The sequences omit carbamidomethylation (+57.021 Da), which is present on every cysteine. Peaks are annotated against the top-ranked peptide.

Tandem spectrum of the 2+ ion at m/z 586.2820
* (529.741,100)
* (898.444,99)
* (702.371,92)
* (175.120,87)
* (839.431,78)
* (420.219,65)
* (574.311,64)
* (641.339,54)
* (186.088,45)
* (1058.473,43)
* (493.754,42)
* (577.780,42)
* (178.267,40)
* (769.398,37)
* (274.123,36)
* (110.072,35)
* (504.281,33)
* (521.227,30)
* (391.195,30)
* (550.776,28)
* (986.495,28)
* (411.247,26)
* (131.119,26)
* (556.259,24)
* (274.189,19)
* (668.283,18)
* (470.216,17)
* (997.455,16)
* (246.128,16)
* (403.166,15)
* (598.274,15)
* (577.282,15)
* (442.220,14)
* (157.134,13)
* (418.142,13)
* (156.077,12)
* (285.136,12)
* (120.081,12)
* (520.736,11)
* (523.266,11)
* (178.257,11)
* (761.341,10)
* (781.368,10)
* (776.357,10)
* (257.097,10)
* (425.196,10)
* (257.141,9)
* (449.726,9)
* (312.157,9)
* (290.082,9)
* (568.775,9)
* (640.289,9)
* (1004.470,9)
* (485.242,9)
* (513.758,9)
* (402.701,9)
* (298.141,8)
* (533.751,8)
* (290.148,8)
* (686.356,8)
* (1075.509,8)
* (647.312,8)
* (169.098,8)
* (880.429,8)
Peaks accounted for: 529.741 y8^2+; 898.444 y7; 175.120 y1; 641.339 y5; 1058.473 y8; 769.398 y6; 274.123 b2; 110.072 immonium H; 504.281 y4; 521.227 y8-NH3^2+; 391.195 y3; 668.283 b5; 246.128 a2; 403.166 b3; 577.282 p-H2O^2+; 418.142 internal-CEQ; 520.736 y8-H2O^2+; 781.368 b6; 449.726 y7^2+; 290.082 internal-CE; 640.289 a5; 290.148 y2; 880.429 y7-H2O
Rank 1: ICEQHLTDR
Chance of being right: 0.99
Elemental formula: C47H78N16O17S; Calculated mass: 1170.5452 Da; Precursor error: +3.7 ppm; Explained intensity: 44%; Backbone bonds with an ion: 8 of 8; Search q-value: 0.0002; Measured neutral mass: 1170.549 Da; Stretches of unproven order: none
Looks chimeric with: ANFHQYHVR/2 at m/z 586.29, with 186.088 b2; 274.189 y2; 411.247 y3; 470.216 b4; 574.311 y4; 598.274 b5; 702.371 y5; 761.341 b6; 839.431 y6; 986.495 y7

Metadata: Organism of origin: Rhizobium etli CFN 42. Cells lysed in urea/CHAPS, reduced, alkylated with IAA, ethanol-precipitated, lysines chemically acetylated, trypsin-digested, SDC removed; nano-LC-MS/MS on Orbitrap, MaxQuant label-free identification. The proteins were cleaved with trypsin. Run on LTQ, fragmented with HCD.